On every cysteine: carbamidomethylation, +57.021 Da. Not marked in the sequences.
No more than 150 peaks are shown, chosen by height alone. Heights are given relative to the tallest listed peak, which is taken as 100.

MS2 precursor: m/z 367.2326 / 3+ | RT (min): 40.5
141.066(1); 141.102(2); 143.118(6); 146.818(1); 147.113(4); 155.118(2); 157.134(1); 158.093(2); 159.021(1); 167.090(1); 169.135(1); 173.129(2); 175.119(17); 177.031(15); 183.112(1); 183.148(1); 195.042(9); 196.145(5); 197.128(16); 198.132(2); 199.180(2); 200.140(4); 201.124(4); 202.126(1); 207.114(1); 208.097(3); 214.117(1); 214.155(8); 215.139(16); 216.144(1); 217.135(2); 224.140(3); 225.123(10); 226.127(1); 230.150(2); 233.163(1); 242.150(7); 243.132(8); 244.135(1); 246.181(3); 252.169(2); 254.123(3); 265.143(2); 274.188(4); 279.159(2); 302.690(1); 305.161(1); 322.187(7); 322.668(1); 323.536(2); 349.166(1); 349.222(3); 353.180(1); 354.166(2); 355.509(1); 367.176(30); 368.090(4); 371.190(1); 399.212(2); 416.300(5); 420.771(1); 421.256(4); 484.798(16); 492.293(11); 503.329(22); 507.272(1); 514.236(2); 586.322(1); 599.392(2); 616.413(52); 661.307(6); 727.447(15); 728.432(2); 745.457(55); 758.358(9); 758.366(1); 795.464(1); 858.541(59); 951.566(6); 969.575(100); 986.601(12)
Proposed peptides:
  LQLELSK(me)VR (good)
Modified residues: methylation on K7 | Chemical formula: C49H90N14O14 | Precursor error: -0.1 ppm | Cleavages seen: 8 of 8 | Taxon: Homo sapiens | Measured neutral mass: 1098.676 Da
Peak labels:
ion	m/z
y1	175.12
y2	274.19
y3	416.30
y4	503.33
y4^2+	252.17
y5	616.41
y6	745.46
y7	858.54
y8	986.60
b2	242.15
y1-NH3	158.09
y3-NH3^2+	200.14
y5-NH3	599.39
y6-H2O	727.45
y6-NH3	728.43
y7-H2O^2+	420.77
y8-NH3	969.58
y8-H2O^2+	484.80
b2-H2O	224.14
b2-NH3	225.12
a2	214.16
internal LS-CO	173.13
internal LS-H2O	183.11
internal LS	201.12
internal LE-CO	215.14
internal SK(me)	230.15
internal LE	243.13
internal QLE-H2O	353.18
internal QLE	371.19
internal LS M+1	202.13
internal LE-CO M+1	216.14
b2-NH3 M+1	226.13
internal LE M+1	244.14

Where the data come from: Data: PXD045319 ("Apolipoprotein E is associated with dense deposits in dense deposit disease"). Species: Homo sapiens. Proteolytic enzyme: trypsin.